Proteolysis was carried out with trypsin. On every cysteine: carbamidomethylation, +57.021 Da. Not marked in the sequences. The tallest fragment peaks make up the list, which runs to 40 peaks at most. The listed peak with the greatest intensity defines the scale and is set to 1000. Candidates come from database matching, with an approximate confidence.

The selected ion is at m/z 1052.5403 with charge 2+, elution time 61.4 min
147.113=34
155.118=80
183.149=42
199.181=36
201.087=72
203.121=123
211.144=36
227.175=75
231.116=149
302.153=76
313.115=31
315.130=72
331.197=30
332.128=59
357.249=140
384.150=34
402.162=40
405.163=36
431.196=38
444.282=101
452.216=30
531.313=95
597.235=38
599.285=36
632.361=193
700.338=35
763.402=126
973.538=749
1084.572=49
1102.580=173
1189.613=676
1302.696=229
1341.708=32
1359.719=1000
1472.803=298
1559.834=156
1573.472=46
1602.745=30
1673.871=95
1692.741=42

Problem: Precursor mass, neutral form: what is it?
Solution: From (m/z − 1.00728) × 2 we get 2103.066 Da.

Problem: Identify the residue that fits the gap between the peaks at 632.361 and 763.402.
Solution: Measured gap 131.041 versus residue mass 131.040: a match to methionine (M).

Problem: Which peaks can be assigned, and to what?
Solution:
| m/z | ion |
|---|---|
| 147.113 | y(1) |
| 183.149 | int. PL-CO |
| 201.087 | int. AE |
| 203.121 | a(2) |
| 211.144 | int. PL |
| 231.116 | b(2) |
| 302.153 | b(3) |
| 315.130 | int. AEN |
| 332.128 | int. MAE |
| 357.249 | y(3) |
| 402.162 | int. AENS |
| 431.196 | b(4) |
| 444.282 | y(4) |
| 531.313 | y(5) |
| 632.361 | y(6) |
| 763.402 | y(7) |
| 973.538 | y(9) |
| 1084.572 | y(10)-H2O |
| 1102.580 | y(10) |
| 1189.613 | y(11) |
| 1302.696 | y(12) |
| 1341.708 | y(13)-H2O |
| 1359.719 | y(13) |
| 1472.803 | y(14) |
| 1559.834 | y(15) |
| 1673.871 | y(16) |

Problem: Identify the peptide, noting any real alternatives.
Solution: VMAENSLGLSEPLMTSSPIK [0.99]